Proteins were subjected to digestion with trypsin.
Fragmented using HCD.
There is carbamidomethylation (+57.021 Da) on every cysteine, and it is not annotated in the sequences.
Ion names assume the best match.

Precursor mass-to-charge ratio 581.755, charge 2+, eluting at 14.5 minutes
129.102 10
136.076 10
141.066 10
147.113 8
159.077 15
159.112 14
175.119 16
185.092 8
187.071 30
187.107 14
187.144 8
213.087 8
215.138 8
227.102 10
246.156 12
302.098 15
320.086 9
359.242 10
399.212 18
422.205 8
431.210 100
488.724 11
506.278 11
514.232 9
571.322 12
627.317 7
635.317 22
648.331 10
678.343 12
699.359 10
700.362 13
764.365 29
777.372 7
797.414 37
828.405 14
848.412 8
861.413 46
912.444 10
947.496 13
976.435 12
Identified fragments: y1 (175.12); y2 (246.16); y3 (359.24); y4 (506.28); y5 (635.32); y6 (764.37); y7 (861.41); y7++ (431.21); y8 (976.44); y8++ (488.72); b2 (187.07); b3 (302.10); y5-CH4SO (571.32); y6-CH4SO (700.36); y7-CH4SO (797.41); y7-CH4SO++ (399.21); y7-H2O++ (422.21); y8-CH4SO (912.44); a2 (159.08); DP-CO internal (185.09); DP internal (213.09); PE internal (227.10)
What it could be: {"ADDPEEM[+15.9949]IAR": 0.99}
Mods: oxidation on M7 | Bonds covered: 8 of 9 | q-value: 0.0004 | Order not shown by the fragments: A1-D2